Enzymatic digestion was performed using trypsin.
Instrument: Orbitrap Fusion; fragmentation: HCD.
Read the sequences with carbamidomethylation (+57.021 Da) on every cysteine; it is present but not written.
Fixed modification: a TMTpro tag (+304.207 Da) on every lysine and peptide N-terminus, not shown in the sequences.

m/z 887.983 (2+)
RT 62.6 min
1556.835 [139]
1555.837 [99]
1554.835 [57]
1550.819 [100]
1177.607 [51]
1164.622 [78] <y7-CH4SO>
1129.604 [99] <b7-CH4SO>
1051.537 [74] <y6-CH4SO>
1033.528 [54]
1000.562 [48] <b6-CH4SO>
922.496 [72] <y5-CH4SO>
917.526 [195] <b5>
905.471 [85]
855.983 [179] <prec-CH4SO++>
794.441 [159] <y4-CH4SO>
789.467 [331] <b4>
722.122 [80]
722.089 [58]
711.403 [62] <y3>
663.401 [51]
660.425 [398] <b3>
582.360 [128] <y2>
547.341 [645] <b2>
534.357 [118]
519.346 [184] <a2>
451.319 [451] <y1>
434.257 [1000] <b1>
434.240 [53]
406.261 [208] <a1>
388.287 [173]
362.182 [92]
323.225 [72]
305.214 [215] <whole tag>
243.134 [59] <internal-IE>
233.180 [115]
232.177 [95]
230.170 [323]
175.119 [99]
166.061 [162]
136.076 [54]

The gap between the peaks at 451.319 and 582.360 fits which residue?
The residue mass of methionine (M) is 131.040, which matches the gap of 131.041.

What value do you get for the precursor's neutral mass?
1773.951 Da, i.e. (m/z − 1.00728) × 2.

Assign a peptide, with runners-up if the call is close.
EIIEQM(ox)EMK (prob. 99%)

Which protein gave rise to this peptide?
Exocyst complex component 5 (Exoc5, P97878), residues 523 to 531.

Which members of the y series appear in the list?
y1, y2 and y3.

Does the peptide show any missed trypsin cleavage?
None.

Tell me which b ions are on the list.
b1, b2, b3, b4 and b5.